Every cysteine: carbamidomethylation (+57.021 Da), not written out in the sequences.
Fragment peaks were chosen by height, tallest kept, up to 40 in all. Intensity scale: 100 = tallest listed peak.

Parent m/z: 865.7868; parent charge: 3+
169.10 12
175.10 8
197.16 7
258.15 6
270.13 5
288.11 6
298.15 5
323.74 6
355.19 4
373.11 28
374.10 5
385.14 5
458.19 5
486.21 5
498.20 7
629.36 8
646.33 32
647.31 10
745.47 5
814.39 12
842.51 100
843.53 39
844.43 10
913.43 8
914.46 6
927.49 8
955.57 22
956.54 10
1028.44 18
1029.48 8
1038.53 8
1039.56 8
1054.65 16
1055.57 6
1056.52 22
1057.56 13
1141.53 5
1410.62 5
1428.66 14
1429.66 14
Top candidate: EGTLDVGRVEPCDIVLPVPTVSSR
Match confidence: 90%
Other possibilities: none close
Mods: only the fixed ones
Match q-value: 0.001
Source protein: Uncharacterized protein (CHLRE_12g534450v5, A8IVP1)
Position in protein: 61-84
Protein's organism: Chlamydomonas reinhardtii
Precursor neutral mass: 2594.339 Da
Residues the ladder does not order: E1-T3, L4-V9, P11-D13, P19-S23
Peak annotations: y8 842.51, y8 M+1 843.53, y6 646.33, a4 or y7 2+ 373.11, y9 955.57, b10 1056.52, y10 1054.65, b13 1428.66, b13 M+1 1429.66, b10 M+1 1057.56, b2-H2O 169.10, y9 M+1 956.54, y6 M+1 647.31, y6-NH3 629.36, b10-H2O 1038.53, y1 175.10, b9 927.49, b5-H2O 498.20, y6 2+ 323.74, b3 288.11, y10 M+1 1055.57, y7 745.47, b3-H2O 270.13, b13-H2O 1410.62

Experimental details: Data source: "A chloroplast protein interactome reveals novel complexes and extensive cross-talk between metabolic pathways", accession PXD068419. The sample under study is from Chlamydomonas reinhardtii. Cryo-ground cells, digitonin solubilization, anti-FLAG magnetic bead pull-down with 3xFLAG peptide elution, short SDS-PAGE, in-gel trypsin digestion; nanoLC C18 30-min gradient, Orbitrap Fusion Lumos DDA positive mode, HCD ion-trap MS2. Conditions of this sample: material: cells; genotype: expressing Venus-3xFLAG-tagged chloroplast protein; treatment: anti-FLAG affinity purification; medium: TP medium, air bubbling, 150 umol photons m-2 s-1 light; extract: FLAG pull-down eluate, in-gel tryptic digest. For digestion, trypsin was used. The instrument in this experiment was Orbitrap Fusion Lumos. Fragment masses are of low resolution, good to about 0.5 m/z.